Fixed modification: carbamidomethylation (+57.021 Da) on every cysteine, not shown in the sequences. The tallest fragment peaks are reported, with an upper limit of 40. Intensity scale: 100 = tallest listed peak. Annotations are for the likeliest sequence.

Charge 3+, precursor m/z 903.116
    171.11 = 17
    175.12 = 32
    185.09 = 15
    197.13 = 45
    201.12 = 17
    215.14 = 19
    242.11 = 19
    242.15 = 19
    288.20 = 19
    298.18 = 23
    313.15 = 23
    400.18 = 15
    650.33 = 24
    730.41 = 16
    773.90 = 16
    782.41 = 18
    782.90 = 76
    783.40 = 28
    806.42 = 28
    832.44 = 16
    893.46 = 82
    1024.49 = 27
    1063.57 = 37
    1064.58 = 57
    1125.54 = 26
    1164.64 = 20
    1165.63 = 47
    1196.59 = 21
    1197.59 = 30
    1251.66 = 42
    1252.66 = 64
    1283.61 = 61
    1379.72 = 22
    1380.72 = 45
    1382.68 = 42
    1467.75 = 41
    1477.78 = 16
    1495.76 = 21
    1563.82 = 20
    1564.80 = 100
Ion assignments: 175.12 is y1 +R, 288.20 is y2 +L, 650.33 is y5 +TTC, 806.42 is y7 +GV, 893.46 is y8 +S, 1024.49 is y9 +M, 1125.54 is y10 +T, 1196.59 is y11 +A, 1283.61 is y12 +S, 1382.68 is y13 +V, 1495.76 is y14 +L, 1477.78 is y14-H2O, 1564.80 is b15-H2O, 782.90 is b15-H2O^2, 783.40 is b15-NH3^2, 201.12 is internal VT, 313.15 is internal NPT, 400.18 is internal GDLN, 1197.59 is y11 isotope
Assignment: LANPTYGDLNH[Oxidation]LVSATMSGVTTCLR - possible; or LANP[Oxidation]TYGDLNHLVSATMSGVTTCLR - possible
The doubt is over which residue is modified.
Observed mass: 2706.326 Da

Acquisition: Experimental condition: organism: Colpophyllia natans; material: coral nubbin (tissue with skeleton). Digestion protease: trypsin. Source instrument: Orbitrap Fusion Lumos.